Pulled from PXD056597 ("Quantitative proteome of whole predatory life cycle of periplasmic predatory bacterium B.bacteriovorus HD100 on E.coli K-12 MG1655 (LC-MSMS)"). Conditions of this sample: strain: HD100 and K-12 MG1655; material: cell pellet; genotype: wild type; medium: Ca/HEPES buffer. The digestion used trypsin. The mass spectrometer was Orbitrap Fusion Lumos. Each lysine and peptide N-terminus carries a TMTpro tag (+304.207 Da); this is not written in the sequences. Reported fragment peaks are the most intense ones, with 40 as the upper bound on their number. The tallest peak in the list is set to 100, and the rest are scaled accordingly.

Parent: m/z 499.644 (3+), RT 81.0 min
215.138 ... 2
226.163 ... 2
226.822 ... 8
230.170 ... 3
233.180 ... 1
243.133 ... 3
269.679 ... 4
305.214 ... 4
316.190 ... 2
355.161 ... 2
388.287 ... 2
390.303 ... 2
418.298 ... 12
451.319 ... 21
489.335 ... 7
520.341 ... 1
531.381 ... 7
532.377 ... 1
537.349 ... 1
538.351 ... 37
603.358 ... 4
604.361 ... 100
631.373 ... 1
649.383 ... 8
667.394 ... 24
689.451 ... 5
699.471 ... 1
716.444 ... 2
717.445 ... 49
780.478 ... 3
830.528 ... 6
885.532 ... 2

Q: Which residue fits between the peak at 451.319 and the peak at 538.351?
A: It works out to 87.032, which fits serine (S) (residue mass 87.032).

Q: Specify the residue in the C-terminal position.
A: Lysine (K).

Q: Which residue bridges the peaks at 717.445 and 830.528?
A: They sit 113.083 apart, and that matches leucine or isoleucine (L/I) (residue mass 113.084).

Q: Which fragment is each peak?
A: y1 = 451.319 | y1++ = 226.163 | y2 = 538.351 | y2++ = 269.679 | y3 = 667.394 | y4 = 780.478 | b1 = 418.298 | b2 = 489.335 | b3 = 604.361 | b4 = 717.445 | b5 = 830.528 | y2-H2O = 520.341 | y3-H2O = 649.383 | a1 = 390.303 | a4 = 689.451 | internal LE-CO = 215.138 | internal LE = 243.133 | whole tag = 305.214

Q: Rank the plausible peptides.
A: LADILESK (99%)